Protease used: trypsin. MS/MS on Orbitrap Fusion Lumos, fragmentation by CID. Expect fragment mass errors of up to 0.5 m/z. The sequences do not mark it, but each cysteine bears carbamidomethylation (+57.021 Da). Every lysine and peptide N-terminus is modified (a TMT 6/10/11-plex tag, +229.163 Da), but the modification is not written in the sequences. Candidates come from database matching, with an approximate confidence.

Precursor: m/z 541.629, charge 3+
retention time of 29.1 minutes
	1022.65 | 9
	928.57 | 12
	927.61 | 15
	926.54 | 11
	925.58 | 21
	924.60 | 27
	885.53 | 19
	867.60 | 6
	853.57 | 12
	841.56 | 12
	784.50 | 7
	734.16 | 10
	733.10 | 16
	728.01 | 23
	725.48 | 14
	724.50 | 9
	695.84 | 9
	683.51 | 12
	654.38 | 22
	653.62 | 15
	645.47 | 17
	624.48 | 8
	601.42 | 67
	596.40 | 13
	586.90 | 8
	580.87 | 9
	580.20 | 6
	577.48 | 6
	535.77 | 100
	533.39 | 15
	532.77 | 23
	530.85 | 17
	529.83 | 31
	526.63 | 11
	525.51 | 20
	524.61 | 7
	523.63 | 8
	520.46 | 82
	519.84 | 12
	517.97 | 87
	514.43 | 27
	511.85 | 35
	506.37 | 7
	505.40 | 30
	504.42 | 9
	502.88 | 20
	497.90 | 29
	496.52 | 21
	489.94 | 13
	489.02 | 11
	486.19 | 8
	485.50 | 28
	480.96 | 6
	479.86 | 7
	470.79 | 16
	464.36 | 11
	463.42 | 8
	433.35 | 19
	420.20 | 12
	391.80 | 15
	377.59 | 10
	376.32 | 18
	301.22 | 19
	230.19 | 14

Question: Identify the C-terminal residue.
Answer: Lysine, K.

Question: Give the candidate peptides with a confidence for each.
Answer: VCGVHGTSYGK (99%)

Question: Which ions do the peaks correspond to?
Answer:
  376.32 y1
  433.35 y2
  596.40 y3
  683.51 y4
  784.50 y5
  841.56 y6
  489.94 y7²⁺
  645.47 b4
  391.80 b5²⁺
  420.20 b6²⁺
  470.79 b7²⁺
  514.43 b8²⁺
  624.48 b10²⁺
  505.40 b8-H2O²⁺
  301.22 a1
  535.77 precursor-H2O³⁺